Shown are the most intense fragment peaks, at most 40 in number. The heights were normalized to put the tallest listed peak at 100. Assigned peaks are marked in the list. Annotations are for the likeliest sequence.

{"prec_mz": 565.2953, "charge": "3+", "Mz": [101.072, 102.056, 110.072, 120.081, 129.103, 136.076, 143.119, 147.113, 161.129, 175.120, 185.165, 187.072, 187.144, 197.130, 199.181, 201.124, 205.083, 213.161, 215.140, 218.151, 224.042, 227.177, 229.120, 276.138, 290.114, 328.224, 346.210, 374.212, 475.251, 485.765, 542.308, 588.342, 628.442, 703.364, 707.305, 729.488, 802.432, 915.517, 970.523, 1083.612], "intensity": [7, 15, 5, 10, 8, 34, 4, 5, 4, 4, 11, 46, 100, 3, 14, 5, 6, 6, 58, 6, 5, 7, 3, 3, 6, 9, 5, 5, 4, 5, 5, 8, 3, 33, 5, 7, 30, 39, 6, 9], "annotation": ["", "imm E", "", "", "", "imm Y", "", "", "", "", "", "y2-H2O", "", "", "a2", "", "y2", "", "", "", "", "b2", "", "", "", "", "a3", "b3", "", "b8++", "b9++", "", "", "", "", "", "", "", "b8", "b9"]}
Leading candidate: IIM(ox)KPLEELYGSVEG
Probability correct: 0.90
Elemental formula: C76H124N16O25S; Precursor mass error: -0.2 ppm; Backbone bonds with an ion: 5 of 14; Taxon: Bacillus subtilis; Measured neutral mass: 1692.864 Da; Order not shown by the fragments: K4-E8, Y10-V13, E14-G15

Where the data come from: The sample originates from Bacillus subtilis subsp. subtilis str. 168. Experimental condition: strain: 168. The protease here was trypsin. MS used: Q Exactive.